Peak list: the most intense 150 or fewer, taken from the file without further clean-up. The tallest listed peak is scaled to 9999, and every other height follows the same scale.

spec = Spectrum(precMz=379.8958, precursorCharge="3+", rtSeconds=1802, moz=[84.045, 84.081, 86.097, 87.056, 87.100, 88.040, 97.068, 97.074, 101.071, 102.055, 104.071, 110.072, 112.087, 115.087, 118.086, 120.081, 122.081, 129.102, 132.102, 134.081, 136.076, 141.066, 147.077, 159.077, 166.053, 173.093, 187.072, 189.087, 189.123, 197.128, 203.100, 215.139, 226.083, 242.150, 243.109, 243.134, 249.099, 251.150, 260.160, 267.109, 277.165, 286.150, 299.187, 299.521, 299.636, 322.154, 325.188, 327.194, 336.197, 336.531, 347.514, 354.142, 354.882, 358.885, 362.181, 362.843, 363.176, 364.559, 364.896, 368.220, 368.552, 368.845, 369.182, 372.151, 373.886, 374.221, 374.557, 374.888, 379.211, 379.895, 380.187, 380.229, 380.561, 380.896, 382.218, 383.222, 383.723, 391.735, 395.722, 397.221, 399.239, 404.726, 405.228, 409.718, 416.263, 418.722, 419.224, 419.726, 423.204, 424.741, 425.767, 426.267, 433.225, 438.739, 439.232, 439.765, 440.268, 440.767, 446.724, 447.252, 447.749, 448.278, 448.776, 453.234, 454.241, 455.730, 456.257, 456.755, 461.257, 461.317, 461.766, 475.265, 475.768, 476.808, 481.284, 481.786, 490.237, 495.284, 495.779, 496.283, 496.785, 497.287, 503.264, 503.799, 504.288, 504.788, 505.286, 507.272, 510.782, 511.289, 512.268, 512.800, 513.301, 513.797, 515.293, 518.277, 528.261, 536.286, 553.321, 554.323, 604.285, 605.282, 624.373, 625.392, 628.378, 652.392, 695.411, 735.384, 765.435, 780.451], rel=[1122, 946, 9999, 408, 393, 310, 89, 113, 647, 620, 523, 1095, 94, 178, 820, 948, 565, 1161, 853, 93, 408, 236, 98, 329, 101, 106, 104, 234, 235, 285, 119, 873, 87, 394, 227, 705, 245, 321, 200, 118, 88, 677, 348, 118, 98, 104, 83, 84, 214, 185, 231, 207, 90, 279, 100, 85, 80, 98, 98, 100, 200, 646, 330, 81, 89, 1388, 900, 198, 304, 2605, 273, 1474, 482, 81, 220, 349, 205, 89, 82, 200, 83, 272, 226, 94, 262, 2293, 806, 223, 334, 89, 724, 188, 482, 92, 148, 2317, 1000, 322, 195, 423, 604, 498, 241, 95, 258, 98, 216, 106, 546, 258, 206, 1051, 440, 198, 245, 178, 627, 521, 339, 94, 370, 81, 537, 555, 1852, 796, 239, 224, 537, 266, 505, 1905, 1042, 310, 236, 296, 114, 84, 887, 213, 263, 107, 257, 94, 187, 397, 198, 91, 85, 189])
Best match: LERTKLHQL
How sure: 0.99
PTMs: none
Molecular formula: C50H88N16O14
Calculated mass: 1136.6666 Da
Intensity explained: 55%
Backbone bonds with an ion: 7 of 8
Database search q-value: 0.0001
Protein match: C-Jun-amino-terminal kinase-interacting protein 4 (SPAG9, O60271)
Residues: 174-182
Species: Homo sapiens
Observed mass: 1136.666 Da
Stretches of unproven order: T4-K5
Matched peaks: y1 = 132.102 | y2 = 260.160 | y3 = 397.221 | y7^2 = 448.278 | y7^3 = 299.187 | y8^2 = 512.800 | b2 = 243.134 | b3 = 399.239 | b5 = 628.378 | b7^2 = 439.765 | b8^2 = 503.799 | y2-18 = 242.150 | y3-18 = 379.211 | y8-17^2 = 504.288 | b8-17^2 = 495.284 | a2 = 215.139 | p-17^3 = 374.221 | p^3 = 379.895 | int LH = 251.150 | int ER = 286.150 | int ERTK = 515.293 | Imm-E-18 = 84.045 | Imm-K-17 = 84.081 | Imm-L/I = 86.097 | Imm-Q = 101.071 | Imm-E = 102.055 | Imm-H = 110.072 | Imm-R-17 = 112.087 | Imm-L/I 13C = 87.100 | y7^3 13C = 299.521 | p-17^3 13C = 374.557 | p-17^3 13C2 = 374.888 | p^3 13C = 380.229 | p^3 13C2 = 380.561 | p^3 13C3 = 380.896 | b7^2 13C = 440.268 | b7^2 13C2 = 440.767 | y7^2 13C = 448.776 | y8-17^2 13C = 504.788 | y8-17^2 13C2 = 505.286 | y8^2 13C = 513.301

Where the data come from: The sample was obtained from Homo sapiens. Measurement was carried out with no protease digestion. Instrument: Q Exactive; fragmentation: HCD.